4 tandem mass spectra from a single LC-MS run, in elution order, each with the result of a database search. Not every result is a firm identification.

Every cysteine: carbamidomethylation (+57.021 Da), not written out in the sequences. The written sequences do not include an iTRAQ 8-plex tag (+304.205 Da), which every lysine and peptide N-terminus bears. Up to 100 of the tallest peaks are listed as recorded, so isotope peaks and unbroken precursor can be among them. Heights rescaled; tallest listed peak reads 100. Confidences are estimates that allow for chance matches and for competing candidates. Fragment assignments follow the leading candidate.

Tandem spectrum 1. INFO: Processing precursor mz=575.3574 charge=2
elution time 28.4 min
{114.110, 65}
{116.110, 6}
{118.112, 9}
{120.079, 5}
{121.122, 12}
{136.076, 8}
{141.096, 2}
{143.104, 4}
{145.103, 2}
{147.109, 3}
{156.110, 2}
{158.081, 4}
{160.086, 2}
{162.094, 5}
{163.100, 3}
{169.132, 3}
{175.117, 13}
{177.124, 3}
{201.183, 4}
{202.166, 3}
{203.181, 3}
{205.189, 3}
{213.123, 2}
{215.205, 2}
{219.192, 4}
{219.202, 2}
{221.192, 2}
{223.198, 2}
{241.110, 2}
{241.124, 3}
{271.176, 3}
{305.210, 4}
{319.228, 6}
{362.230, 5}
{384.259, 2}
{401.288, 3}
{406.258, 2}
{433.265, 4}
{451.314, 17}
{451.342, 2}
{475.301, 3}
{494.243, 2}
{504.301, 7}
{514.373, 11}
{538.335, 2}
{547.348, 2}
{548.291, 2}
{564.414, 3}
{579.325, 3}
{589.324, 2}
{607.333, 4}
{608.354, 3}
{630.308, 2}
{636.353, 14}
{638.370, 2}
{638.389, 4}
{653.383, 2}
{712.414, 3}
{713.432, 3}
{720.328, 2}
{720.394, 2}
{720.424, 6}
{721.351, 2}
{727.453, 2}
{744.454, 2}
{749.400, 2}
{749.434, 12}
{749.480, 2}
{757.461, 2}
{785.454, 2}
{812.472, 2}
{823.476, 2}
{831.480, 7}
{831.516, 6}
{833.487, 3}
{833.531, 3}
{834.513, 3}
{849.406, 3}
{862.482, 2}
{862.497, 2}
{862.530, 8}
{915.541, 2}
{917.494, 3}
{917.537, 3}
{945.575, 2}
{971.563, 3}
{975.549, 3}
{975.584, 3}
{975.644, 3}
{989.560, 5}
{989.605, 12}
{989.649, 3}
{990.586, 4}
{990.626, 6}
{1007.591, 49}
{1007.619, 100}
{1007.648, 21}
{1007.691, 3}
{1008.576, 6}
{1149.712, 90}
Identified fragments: 175.117 y1 +R, 401.288 y3 +LL, 744.454 y6 +LET, 406.258 b1 +T, 749.434 b4 +LET, 862.530 b5 +L, 975.584 b6 +L, 271.176 y2-17, 384.259 y3-17, 1149.712 p, 305.210 cleaved tag, 114.110 tag reporter, 116.110 tag reporter, 118.112 tag reporter, 121.122 tag reporter
Assignment: TLETLLR [75%]; else none of these [25%]

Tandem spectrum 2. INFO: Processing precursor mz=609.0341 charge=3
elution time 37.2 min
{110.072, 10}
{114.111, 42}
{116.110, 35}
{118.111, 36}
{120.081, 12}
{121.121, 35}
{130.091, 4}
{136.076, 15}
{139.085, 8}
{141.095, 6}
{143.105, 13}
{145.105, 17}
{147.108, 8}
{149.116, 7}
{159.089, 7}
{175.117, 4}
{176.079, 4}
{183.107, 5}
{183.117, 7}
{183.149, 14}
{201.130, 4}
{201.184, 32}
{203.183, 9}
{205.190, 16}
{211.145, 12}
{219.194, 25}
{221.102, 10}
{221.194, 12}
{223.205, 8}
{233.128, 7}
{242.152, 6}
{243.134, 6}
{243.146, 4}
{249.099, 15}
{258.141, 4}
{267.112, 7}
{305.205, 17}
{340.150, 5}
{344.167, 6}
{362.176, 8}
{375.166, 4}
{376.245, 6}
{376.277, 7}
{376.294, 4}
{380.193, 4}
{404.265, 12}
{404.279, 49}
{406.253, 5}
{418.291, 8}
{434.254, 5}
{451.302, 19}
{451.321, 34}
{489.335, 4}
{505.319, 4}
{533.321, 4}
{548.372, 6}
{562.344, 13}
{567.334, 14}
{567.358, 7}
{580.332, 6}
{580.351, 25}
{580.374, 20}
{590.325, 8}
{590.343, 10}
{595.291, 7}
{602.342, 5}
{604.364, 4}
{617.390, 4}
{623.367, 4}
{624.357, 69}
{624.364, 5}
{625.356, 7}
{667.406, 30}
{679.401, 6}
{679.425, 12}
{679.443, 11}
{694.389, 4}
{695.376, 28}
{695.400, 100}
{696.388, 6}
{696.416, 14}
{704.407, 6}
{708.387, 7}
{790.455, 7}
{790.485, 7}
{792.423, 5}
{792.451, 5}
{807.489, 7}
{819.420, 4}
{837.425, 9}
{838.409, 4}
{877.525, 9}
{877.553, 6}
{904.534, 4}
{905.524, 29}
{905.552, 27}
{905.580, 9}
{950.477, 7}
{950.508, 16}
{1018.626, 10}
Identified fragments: 451.321 y1 +K, 580.351 y2 +E, 679.425 y3 +V, 807.489 y4 +Q, 404.279 b1 +V, 567.334 b2 +Y, 624.364 b3 +G, 695.400 b4 +A, 792.451 b5 +P, 905.552 b6 +L, 1018.626 b7 +L, 562.344 y2-18, 790.455 y4-17, 667.406 a4, 136.076 immonium Y, 114.111 tag reporter, 116.110 tag reporter, 118.111 tag reporter, 121.121 tag reporter
Assignment: VYGAPLLQVEK [99%]
Calculated monoisotopic mass: 1824.0970 Da
Bonds covered: 10 of 10
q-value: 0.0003
Order not fixed by the main ion series: none

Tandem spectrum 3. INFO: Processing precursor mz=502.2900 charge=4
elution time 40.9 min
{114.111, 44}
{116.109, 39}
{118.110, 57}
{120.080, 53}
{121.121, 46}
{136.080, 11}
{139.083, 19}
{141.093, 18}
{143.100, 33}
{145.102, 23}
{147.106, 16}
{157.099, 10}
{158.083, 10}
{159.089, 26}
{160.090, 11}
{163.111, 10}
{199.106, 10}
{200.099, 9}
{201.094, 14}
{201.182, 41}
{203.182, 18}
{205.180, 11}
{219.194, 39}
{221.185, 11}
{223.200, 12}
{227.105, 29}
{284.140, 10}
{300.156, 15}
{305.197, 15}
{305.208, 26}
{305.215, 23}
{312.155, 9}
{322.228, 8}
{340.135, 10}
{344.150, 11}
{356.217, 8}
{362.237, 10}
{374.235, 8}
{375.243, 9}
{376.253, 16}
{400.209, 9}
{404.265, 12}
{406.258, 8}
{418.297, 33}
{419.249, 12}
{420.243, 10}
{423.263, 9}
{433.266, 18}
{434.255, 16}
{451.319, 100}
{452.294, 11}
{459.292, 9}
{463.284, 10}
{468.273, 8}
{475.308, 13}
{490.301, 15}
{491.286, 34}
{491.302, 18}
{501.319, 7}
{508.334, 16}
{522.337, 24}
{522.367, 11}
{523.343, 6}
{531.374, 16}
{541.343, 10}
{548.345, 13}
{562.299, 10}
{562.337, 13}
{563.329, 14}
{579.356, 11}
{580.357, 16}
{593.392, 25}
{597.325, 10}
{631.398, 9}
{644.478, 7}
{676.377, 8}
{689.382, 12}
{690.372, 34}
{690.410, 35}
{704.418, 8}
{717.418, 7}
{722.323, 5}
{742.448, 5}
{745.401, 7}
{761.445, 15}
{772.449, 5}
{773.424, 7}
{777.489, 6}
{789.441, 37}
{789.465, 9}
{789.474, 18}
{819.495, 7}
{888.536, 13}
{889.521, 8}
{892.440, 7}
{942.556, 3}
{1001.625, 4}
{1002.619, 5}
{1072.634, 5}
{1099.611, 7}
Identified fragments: 451.319 y1 +K, 522.367 y2 +A, 593.392 y3 +A, 819.495 y5 +PE, 491.286 b1 +W, 562.337 b2 +A, 789.465 b4 +QV, 888.536 b5 +V, 1001.625 b6 +L, 1072.634 b7 +A, 704.418 y4-18, 772.449 b4-17, 159.089 immonium W, 305.215 cleaved tag, 114.111 tag reporter, 116.109 tag reporter, 118.110 tag reporter, 121.121 tag reporter
Assignment: WAQVVLADPEAAK [99%]
Calculated monoisotopic mass: 2005.1458 Da
Bonds covered: 10 of 12
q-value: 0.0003
Order not fixed by the main ion series: Q3-V4, P9-E10

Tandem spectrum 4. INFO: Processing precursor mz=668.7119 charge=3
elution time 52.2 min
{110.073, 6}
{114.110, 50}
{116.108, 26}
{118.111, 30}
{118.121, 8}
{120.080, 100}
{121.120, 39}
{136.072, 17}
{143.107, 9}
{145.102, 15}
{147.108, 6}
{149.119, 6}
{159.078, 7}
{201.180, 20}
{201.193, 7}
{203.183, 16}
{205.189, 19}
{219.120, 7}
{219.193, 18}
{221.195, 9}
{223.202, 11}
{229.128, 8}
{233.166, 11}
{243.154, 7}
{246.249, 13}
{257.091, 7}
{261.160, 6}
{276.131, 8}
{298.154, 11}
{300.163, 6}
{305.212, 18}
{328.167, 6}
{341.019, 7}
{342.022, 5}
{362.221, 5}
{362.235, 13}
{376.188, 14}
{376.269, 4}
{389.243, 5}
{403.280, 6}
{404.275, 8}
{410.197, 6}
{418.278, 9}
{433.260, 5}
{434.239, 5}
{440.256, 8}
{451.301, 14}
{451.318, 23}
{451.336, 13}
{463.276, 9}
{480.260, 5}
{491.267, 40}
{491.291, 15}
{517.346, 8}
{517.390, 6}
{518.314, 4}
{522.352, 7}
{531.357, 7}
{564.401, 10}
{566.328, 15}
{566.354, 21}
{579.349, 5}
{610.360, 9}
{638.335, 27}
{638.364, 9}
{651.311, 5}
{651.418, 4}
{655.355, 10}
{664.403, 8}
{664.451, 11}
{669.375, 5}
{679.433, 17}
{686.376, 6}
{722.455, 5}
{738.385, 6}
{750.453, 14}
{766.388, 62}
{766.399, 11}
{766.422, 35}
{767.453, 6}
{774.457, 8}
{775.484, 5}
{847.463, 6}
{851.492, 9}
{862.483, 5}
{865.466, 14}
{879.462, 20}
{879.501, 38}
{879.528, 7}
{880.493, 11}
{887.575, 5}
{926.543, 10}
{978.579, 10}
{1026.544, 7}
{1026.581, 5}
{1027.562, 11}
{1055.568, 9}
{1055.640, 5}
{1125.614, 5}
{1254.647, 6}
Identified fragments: 451.318 y1 +K, 566.354 y2 +D, 679.433 y3 +L, 750.453 y4 +A, 978.579 y6 +LD, 362.235 b1 +G, 491.267 b2 +E, 638.335 b3 +F, 766.399 b4 +Q, 879.501 b5 +L, 1026.544 b6 +F, 1254.647 b8 +LD, 463.276 a2, 610.360 a3, 851.492 a5, 376.188 int(FLD), 305.212 cleaved tag, 114.110 tag reporter, 116.108 tag reporter, 118.111 tag reporter, 118.121 tag reporter, 121.120 tag reporter
Assignment: GEFQLFLDALDK [99%]
Calculated monoisotopic mass: 2003.1189 Da
Bonds covered: 10 of 11
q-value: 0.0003
Order not fixed by the main ion series: L7-D8

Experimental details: The biological source of the sample is Felis catus. Recorded for this sample: time: 7 days post-infection. Proteolysis: trypsin. The experiment used TripleTOF 5600 as its mass spectrometer.